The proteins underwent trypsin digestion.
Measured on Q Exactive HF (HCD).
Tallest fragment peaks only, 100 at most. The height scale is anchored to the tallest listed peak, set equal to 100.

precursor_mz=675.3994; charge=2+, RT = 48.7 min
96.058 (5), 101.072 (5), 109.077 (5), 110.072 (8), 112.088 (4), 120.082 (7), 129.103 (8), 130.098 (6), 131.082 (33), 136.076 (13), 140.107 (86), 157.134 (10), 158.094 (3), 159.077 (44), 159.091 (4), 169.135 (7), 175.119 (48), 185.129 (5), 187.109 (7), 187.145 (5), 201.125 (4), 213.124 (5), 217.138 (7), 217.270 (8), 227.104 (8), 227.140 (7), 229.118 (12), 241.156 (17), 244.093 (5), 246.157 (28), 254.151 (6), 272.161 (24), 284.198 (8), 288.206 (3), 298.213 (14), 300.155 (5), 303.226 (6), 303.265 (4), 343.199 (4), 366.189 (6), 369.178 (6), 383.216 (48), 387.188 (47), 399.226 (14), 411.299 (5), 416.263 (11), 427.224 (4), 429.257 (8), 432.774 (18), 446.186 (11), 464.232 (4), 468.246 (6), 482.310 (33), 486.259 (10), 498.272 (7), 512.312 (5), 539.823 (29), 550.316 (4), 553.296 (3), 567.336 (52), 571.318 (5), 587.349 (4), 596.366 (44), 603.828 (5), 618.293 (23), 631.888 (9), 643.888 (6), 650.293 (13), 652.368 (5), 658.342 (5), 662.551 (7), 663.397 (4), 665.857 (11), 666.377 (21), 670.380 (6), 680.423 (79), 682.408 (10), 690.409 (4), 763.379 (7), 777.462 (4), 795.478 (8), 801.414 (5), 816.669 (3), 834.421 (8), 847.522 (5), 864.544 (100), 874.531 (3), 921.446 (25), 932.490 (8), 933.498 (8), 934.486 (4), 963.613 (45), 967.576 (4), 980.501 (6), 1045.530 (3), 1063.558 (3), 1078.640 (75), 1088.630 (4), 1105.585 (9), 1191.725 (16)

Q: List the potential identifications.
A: {"SALDVK(prop)LK(prop)HAR": "90%"}

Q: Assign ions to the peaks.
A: 110.072 imm. H, 112.088 imm. R-NH3, 131.082 a2, 157.134 AL-CO internal, 158.094 y1-NH3, 159.077 b2, 175.119 y1, 185.129 AL internal, 201.125 LD-CO internal, 229.118 LD internal, 246.157 y2, 254.151 b3-H2O, 272.161 b3, 284.198 VK(prop) internal, 298.213 K(prop)L internal, 300.155 ALD internal, 366.189 y3-NH3, 369.178 b4-H2O, 383.216 y3, 387.188 b4, 399.226 DVK(prop) internal, 432.774 y6 2+, 468.246 b5-H2O, 482.310 y7 2+, 486.259 b5, 512.312 LDVK(prop) internal, 539.823 y8 2+, 550.316 y4-NH3, 567.336 y4, 596.366 y9 2+, 631.888 y10 2+, 652.368 b6-H2O, 663.397 y5-NH3, 670.380 b6, 680.423 y5, 847.522 y6-NH3, 864.544 y6, 963.613 y7, 1078.640 y8, 1191.725 y9

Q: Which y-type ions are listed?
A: y1, y2, y3, y4, y5, y6, y7, y8, y9 and y10.

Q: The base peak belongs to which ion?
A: m/z 864.544 corresponds to y6, i.e. the last 6 residues (KLKHAR), charge 1+.

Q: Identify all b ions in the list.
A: b2, b3, b4, b5 and b6.

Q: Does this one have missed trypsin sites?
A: Zero.